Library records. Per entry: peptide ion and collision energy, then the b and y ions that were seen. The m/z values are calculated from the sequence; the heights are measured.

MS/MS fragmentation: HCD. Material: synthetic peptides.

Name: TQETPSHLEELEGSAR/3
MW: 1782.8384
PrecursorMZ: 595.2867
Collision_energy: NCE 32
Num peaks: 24
175.119 8 y1
230.114 64 b2
246.156 3 y2
316.672 1 y6++
333.188 3 y3
359.156 11 b3
390.210 36 y4
460.204 3 b4
519.252 32 y5
570.786 43 y10++
576.762 1 b10++
614.302 17 y11++
632.336 23 y6
662.828 100 y12++
713.352 41 y13++
761.379 29 y7
777.873 31 y14++
841.903 1 y15++
890.421 56 y8
1003.505 39 y9
1140.564 7 y10
1152.517 2 b10
1227.596 7 y11
1324.649 7 y12

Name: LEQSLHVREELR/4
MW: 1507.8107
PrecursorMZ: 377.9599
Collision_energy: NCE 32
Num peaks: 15
175.119 44 y1
243.134 6 b2
288.203 23 y2
313.510 28 y7+++
351.205 4 y8+++
351.698 19 y5++
380.216 5 y9+++
401.233 66 y6++
469.762 93 y7++
526.304 32 y8++
546.288 12 y4
546.793 1 b9++
569.820 100 y9++
611.315 1 b10++
633.849 9 y10++

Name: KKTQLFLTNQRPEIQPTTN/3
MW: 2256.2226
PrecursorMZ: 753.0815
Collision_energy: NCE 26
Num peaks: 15
129.102 6 b2++
133.061 12 y1
234.108 17 y2
257.197 3 b2
335.156 2 y3
432.209 26 y4
560.267 1 y5
599.388 2 b5
792.946 5 b13++
849.489 20 b14++
859.540 1 b7
913.518 100 b15++
962.044 1 b16++
1012.568 15 b17++
1063.092 7 b18++

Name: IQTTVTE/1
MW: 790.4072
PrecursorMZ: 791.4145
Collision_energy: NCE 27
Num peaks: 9
242.150 100 b2
249.108 45 y2
343.198 50 b3
348.177 18 y3
444.245 34 b4
449.224 11 y4
543.314 49 b5
550.272 34 y5
644.361 11 b6

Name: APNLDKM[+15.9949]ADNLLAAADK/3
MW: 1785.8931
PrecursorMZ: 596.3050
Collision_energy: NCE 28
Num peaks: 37
147.113 11 y1
169.097 14 b2
262.140 15 y2
283.140 8 b3
294.671 3 y6++
333.177 16 y3
351.213 2 y7++
393.694 3 b7++
396.224 6 b4
404.214 28 y4
408.235 1 y8++
429.213 4 b8++
475.251 79 y5
486.726 14 b9++
511.251 8 b5
543.748 24 b10++
588.335 100 y6
600.290 22 b11++
638.832 9 y12++
639.346 9 b6
656.832 5 b12++
692.350 3 b13++
696.345 27 y13++
701.419 20 y7
727.869 1 b14++
752.887 22 y14++
786.381 3 b7
809.909 58 y15++
815.462 22 y8
857.419 4 b8
858.435 11 y16++
930.489 10 y9
972.445 7 b9
1001.526 8 y10
1086.488 9 b10
1148.562 4 y11
1199.573 6 b11

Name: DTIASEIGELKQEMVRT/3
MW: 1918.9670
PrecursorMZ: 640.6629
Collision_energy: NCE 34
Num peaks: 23
120.066 12 y1
217.082 61 b2
276.167 11 y2
330.166 19 b3
375.235 6 y3
401.203 18 b4
446.239 7 y7++
502.781 8 y8++
506.276 11 y4
567.303 4 y9++
595.814 28 y10++
635.318 15 y5
652.356 36 y11++
716.877 17 y12++
760.393 72 y13++
763.377 31 y6
795.911 100 y14++
852.453 27 y15++
891.472 23 y7
1004.556 13 y8
1133.598 5 y9
1190.620 22 y10
1303.704 4 y11

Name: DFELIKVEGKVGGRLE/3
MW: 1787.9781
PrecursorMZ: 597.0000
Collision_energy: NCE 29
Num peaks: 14
148.060 100 y1
261.145 20 y2
263.103 33 b2
392.145 33 b3
408.240 20 y8++
472.762 13 y9++
505.229 13 b4
531.289 47 y5
586.343 27 y11++
630.357 47 y6
642.885 27 y12++
699.427 27 y13++
763.949 27 y14++
944.516 13 y9

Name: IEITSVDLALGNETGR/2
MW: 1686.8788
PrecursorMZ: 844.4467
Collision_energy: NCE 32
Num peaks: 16
175.119 33 y1
243.134 100 b2
333.188 11 y3
356.218 17 b3
457.266 6 b4
576.274 11 y5
633.295 61 y6
746.379 56 y7
758.393 6 b7
817.416 61 y8
930.500 39 y9
1045.527 83 y10
1144.596 28 y11
1231.628 44 y12
1332.675 56 y13
1445.759 17 y14